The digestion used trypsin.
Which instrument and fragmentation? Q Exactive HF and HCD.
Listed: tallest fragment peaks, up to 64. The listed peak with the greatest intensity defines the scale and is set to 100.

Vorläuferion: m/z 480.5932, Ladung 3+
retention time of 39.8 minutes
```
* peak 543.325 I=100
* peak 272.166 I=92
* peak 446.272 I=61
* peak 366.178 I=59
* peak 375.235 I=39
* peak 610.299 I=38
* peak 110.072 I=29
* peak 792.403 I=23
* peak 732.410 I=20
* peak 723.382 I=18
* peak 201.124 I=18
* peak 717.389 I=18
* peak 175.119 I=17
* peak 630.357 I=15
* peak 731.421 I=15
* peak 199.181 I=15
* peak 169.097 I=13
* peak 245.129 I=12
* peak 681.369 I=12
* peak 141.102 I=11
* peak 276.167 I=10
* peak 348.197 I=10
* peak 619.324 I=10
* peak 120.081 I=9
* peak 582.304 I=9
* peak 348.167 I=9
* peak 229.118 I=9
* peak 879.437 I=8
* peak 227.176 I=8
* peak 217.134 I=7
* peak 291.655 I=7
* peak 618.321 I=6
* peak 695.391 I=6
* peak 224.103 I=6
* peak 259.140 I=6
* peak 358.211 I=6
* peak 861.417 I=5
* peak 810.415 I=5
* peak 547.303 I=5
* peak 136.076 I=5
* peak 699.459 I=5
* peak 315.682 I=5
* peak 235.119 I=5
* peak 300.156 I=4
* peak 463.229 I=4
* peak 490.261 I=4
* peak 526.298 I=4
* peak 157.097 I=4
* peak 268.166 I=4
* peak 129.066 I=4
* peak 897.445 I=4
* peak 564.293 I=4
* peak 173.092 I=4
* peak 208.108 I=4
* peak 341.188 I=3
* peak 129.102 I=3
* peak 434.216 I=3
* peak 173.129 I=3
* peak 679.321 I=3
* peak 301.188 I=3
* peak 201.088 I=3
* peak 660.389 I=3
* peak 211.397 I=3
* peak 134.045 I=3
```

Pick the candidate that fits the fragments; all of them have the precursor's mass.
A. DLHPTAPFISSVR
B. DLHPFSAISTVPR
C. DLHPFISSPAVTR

Pick C, DLHPFISSPAVTR. Looking at matched b and y ions, we get 5 for A, 6 for B and 16 for C.

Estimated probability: 99%
What each peak is: y1 175.119; y2 276.167; y3 375.235; y4 446.272; y5 543.325; y5 2+ 272.166; y6 630.357; y6 2+ 315.682; y7 717.389; b2 229.118; b3 366.178; b4 463.229; b5 610.299; b6 723.382; b7 810.415; b8 897.445; y2-NH3 259.140; y3-NH3 358.211; y5-NH3 526.298; b3-H2O 348.167; b7-H2O 792.403; b8-H2O 879.437; a2 201.124; a5 582.304; a6 695.391; internal-PA-CO 141.102; internal-PA 169.097; internal-PF-CO 217.134; internal-HP 235.119; internal-PF 245.129; internal-PAV 268.166; immonium H 110.072; immonium F 120.081